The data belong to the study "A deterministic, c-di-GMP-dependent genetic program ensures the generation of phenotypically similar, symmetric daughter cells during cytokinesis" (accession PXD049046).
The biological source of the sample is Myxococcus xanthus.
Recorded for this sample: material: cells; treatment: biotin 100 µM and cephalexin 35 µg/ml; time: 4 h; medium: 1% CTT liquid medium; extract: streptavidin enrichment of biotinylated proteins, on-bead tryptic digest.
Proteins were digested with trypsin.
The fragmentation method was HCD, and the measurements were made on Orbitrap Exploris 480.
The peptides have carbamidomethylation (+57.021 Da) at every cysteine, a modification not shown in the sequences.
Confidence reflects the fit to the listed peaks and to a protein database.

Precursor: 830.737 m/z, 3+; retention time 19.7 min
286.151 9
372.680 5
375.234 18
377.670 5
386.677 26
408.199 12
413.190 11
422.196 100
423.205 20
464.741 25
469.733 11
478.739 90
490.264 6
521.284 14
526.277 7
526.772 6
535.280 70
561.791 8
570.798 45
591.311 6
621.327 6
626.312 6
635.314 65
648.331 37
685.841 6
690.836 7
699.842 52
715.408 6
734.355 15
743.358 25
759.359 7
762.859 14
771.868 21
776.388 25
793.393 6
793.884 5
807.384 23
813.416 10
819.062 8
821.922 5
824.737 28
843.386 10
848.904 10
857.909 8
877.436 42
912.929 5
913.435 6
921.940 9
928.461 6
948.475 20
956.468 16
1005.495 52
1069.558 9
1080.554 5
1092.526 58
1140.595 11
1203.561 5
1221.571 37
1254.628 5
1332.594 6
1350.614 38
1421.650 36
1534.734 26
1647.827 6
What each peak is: y3 +SLR at 375.234, y4 +D at 490.264, y5 +T at 591.311, y6 +G at 648.331, y7 +Q at 776.388, y8 +T at 877.436, y9 +A at 948.475, y10 +G at 1005.495, y11 +S at 1092.526, y12 +E at 1221.571, y13 +E at 1350.614, y14 +A at 1421.650, y15 +L at 1534.734, y16 +I at 1647.827, y18^2 +HA at 928.461, b2 +ER at 286.151, b3 +H at 423.205, b6^2 +PDH at 386.677, b7 +A at 843.386, b7^2 at 422.196, b8 +I at 956.468, b8^2 at 478.739, b9 +L at 1069.558, b9^2 at 535.280, b10 +A at 1140.595, b10^2 at 570.798, b11^2 +E at 635.314, b12^2 +E at 699.842, b13^2 +S at 743.358, b14^2 +G at 771.868, b15^2 +A at 807.384, b16^2 +T at 857.909, b17^2 +Q at 921.940, y7-NH3 at 759.359, y12-H2O at 1203.561, y13-H2O at 1332.594, b6-H2O^2 at 377.670, b7-H2O^2 at 413.190, b8-H2O^2 at 469.733, b9-H2O^2 at 526.277, b9-NH3^2 at 526.772, b10-H2O^2 at 561.791, b11-H2O^2 at 626.312, b12-H2O^2 at 690.836, b13-H2O^2 at 734.355, b14-H2O^2 at 762.859, b16-H2O^2 at 848.904, b17-H2O^2 at 912.929, p-H2O^3 at 824.737, b17-H2O^2 iso1 at 913.435
Possible identities:
#1 ERHPDHAILAEESGATQGTDSLR (99%)
Modified residues: none | Formula: C102H164N34O39 | Matched intensity: 91% | Cleavages seen: 18 of 22 | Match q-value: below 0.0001 | Measured neutral mass: 2489.189 Da | Residues the ladder does not order: E1-R2, P4-D5, S21-R23